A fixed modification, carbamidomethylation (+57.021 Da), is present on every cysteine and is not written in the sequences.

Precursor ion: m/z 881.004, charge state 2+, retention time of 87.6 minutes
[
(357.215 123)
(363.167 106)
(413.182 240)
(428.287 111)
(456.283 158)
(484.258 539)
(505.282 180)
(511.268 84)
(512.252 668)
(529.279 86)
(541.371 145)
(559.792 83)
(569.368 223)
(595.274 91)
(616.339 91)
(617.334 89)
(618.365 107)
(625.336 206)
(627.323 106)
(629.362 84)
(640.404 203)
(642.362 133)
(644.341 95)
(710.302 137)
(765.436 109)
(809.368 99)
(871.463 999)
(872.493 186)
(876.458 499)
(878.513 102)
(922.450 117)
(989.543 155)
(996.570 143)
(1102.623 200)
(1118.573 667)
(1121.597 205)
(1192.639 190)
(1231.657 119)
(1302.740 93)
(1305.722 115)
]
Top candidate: KLDVLANELFINMLK
Confidence: high
Chemical formula: C81H137N19O22S
Calculated monoisotopic mass: 1759.9906 Da
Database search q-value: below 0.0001
Fragment annotation:
- 505.282: y4
- 618.365: y5
- 765.436: y6
- 878.513: y7
- 1121.597: y9
- 1192.639: y10
- 1305.722: y11
- 357.215: b3
- 456.283: b4
- 569.368: b5
- 640.404: b6
- 996.570: b9
- 989.543: y8-H2O
- 428.287: a4
- 541.371: a5
- 872.493: prec-NH3²⁺
Further peaks fit a co-eluting peptide: QPFGVIPVLVDEDGFK/2 at m/z 880.47, with b5 529.279, y5 595.274, b6 642.362, y6 710.302, y7 809.368, y8 922.450, y10 1118.573, y11 1231.657

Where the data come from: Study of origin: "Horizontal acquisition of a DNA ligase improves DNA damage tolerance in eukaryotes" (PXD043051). The sample is from Adineta vaga. Recorded for this sample: material: whole animal soluble protein extract. Protein digestion was performed with trypsin. Measured on timsTOF Pro.